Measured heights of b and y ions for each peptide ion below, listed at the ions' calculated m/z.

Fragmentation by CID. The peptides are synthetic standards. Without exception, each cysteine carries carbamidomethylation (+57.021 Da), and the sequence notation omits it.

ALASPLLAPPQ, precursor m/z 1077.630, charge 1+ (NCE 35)
    (341.182 44) "y3"
    (412.219 8) "y4"
    (525.303 2) "y5"
    (553.334 5) "b6"
    (638.387 2) "y6"
    (666.419 16) "b7"
    (735.440 13) "y7"
    (737.456 100) "b8"
    (822.472 3) "y8"
    (834.508 9) "b9"
    (893.509 1) "y9"
    (931.561 8) "b10"

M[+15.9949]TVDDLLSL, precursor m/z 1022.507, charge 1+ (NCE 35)
    (348.159 5) "b3"
    (445.302 7) "y4"
    (463.186 7) "b4"
    (560.329 12) "y5"
    (578.213 17) "b5"
    (675.356 3) "y6"
    (691.297 37) "b6"
    (774.424 5) "y7"
    (804.381 100) "b7"
    (891.413 85) "b8"

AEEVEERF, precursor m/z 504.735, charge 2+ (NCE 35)
    (166.086 23) "y1"
    (201.087 56) "b2"
    (330.130 16) "b3"
    (340.174 1) "y5^2"
    (404.695 25) "y6^2"
    (422.196 33) "b7^2"
    (451.230 3) "y3"
    (469.217 7) "y7^2"
    (679.341 54) "y5"
    (808.384 100) "y6"
    (843.384 61) "b7"

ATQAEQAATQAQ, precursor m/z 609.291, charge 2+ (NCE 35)
    (218.114 14) "y2"
    (301.151 7) "b3"
    (346.172 15) "y3"
    (372.188 10) "b4"
    (447.220 94) "y4"
    (501.230 34) "b5"
    (518.257 43) "y5"
    (589.294 45) "y6"
    (629.289 30) "b6"
    (700.326 41) "b7"
    (717.353 44) "y7"
    (771.363 100) "b8"
    (846.395 12) "y8"
    (872.411 29) "b9"
    (917.432 6) "y9"
    (1000.469 27) "b10"
    (1071.506 26) "b11"

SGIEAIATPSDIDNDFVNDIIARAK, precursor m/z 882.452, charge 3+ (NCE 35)
    (387.187 2) "b4"
    (458.225 9) "b5"
    (571.309 12) "b6"
    (573.835 1) "y10^2"
    (642.346 9) "b7"
    (671.456 1) "y6"
    (688.370 1) "y12^2"
    (743.393 11) "b8"
    (786.483 1) "y7"
    (802.426 2) "y14^2"
    (859.939 2) "y15^2"
    (903.455 3) "y16^2"
    (951.981 82) "y17^2"
    (1002.505 64) "y18^2"
    (1038.024 100) "y19^2"
    (1094.566 37) "y20^2"
    (1130.084 19) "y21^2"
    (1194.606 7) "y22^2"

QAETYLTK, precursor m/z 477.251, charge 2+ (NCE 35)
    (147.113 17) "y1"
    (200.103 17) "b2"
    (248.160 67) "y2"
    (361.245 100) "y3"
    (377.703 33) "y6^2"
    (413.221 100) "y7^2"
    (524.308 83) "y4"
    (625.356 67) "y5"
    (754.398 50) "y6"

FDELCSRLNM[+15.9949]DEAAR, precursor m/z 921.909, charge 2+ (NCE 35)
    (446.236 29) "y4"
    (726.340 10) "y12^2"
    (790.861 100) "y13^2"
    (1397.582 19) "b11"

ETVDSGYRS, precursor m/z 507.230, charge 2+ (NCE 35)
    (231.098 7) "b2"
    (262.151 44) "y2"
    (285.138 3) "y5^2"
    (330.166 4) "b3"
    (392.185 22) "y7^2"
    (425.214 39) "y3"
    (442.709 1) "y8^2"
    (445.193 35) "b4"
    (454.709 24) "b8^2"
    (482.236 100) "y4"
    (532.225 2) "b5"
    (569.268 60) "y5"
    (589.246 3) "b6"
    (684.295 67) "y6"
    (752.310 1) "b7"
    (783.363 18) "y7"